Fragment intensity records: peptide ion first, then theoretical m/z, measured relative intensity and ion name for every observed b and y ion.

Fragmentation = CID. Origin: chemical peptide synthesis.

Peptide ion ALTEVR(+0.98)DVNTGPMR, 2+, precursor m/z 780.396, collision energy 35
286.176 4 b3
403.212 44 y3
415.219 10 b4
443.237 3 b8(2+)
460.234 71 y4
514.287 44 b5
523.756 1 y9(2+)
561.281 56 y5
573.290 5 y10(2+)
637.812 6 y11(2+)
671.372 20 b6
675.324 92 y6
688.335 39 y12(2+)
744.877 4 y13(2+)
774.393 23 y7
786.399 2 b7
885.468 39 b8
889.420 100 y8
999.511 23 b9
1046.505 73 y9
1100.558 41 b10
1145.573 24 y10
1157.580 22 b11
1274.616 7 y11
1375.663 2 y12
1385.673 13 b13

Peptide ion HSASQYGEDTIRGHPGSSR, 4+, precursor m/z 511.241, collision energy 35
175.119 1 y1
225.098 10 b2
233.117 1 y7(3+)
252.132 97 y5(2+)
256.117 1 b5(2+)
296.135 3 b3
337.648 4 b6(2+)
349.183 8 y3
356.528 20 y10(3+)
366.159 8 b7(2+)
383.167 3 b4
394.871 14 y11(3+)
406.204 31 y4
427.223 5 y8(2+)
430.680 4 b8(2+)
437.885 11 y12(3+)
449.209 2 b12(3+)
456.892 25 y13(3+)
468.216 2 b13(3+)
483.765 13 y9(2+)
488.194 5 b9(2+)
503.257 37 y5
534.289 23 y10(2+)
538.718 5 b10(2+)
546.254 1 b15(3+)
553.933 4 y15(3+)
565.261 7 b16(3+)
582.943 17 y16(3+)
591.802 53 y11(2+)
594.271 2 b17(3+)
595.260 3 b11(2+)
606.622 29 y17(3+)
623.282 5 b18(3+)
635.633 34 y18(3+)
640.316 3 y6
656.324 40 y12(2+)
673.310 2 b12(2+)
674.289 12 b6
684.834 100 y13(2+)
697.338 1 y7
701.821 8 b13(2+)
731.311 6 b7
766.366 45 y14(2+)
770.350 83 b14(2+)
830.395 4 y15(2+)
860.353 3 b8
873.911 6 y16(2+)
975.380 3 b9

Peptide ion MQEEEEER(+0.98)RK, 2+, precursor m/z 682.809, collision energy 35
260.106 38 b2
303.214 100 y2
389.149 26 b3
424.217 2 y6(2+)
460.299 27 y3
488.738 5 y7(2+)
518.192 22 b4
531.706 12 b8(2+)
553.260 31 y8(2+)
589.342 29 y4
609.756 14 b9(2+)
617.289 13 y9(2+)
647.234 24 b5
718.384 25 y5
776.277 22 b6
847.427 31 y6
905.319 35 b7
976.469 28 y7
1062.404 28 b8
1105.512 39 y8
1218.505 10 b9
1233.571 2 y9